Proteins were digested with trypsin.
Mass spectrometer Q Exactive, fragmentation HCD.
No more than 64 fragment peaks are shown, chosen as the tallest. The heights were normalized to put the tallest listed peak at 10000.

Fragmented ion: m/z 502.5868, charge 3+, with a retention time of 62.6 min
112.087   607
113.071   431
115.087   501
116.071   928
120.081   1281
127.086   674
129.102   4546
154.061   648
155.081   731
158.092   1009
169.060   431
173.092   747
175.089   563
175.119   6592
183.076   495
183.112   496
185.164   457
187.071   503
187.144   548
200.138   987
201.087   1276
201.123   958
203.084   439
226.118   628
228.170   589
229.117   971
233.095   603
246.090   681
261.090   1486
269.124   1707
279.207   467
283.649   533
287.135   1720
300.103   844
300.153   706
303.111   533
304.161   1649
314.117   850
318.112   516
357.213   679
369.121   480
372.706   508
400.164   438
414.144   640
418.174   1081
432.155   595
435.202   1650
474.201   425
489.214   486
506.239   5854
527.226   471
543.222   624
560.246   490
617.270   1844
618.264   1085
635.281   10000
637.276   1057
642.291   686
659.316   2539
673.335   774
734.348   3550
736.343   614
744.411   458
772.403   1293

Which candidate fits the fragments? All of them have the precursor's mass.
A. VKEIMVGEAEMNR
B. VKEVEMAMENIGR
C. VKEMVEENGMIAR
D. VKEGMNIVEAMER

VKEGMNIVEAMER, option D.

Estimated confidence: 98%
Ion assignments: y1 = 175.119, y2 = 304.161, y3 = 435.202, y4 = 506.239, y5 = 635.281, y6 = 734.348, b2 = 228.170, b3 = 357.213, b6 = 659.316, b7 = 772.403, y1-NH3 = 158.092, y2-NH3 = 287.135, y3-NH3 = 418.174, y4-NH3 = 489.214, y5-H2O = 617.270, b6-NH3 = 642.291, a7 = 744.411, internal EG-H2O = 169.060, internal EA-CO = 173.092, internal AM-CO = 175.089, internal EA-H2O = 183.076, internal EG = 187.071, internal EA = 201.087, internal VE-CO = 201.123, internal AM = 203.084, internal VE = 229.117, internal ME-CO = 233.095, internal MN = 246.090, internal ME = 261.090, internal EGM-H2O = 300.103, internal VEA = 300.153, internal GMN = 303.111, internal EGM = 318.112, internal EGMN = 432.155, imm R-NH3 = 112.087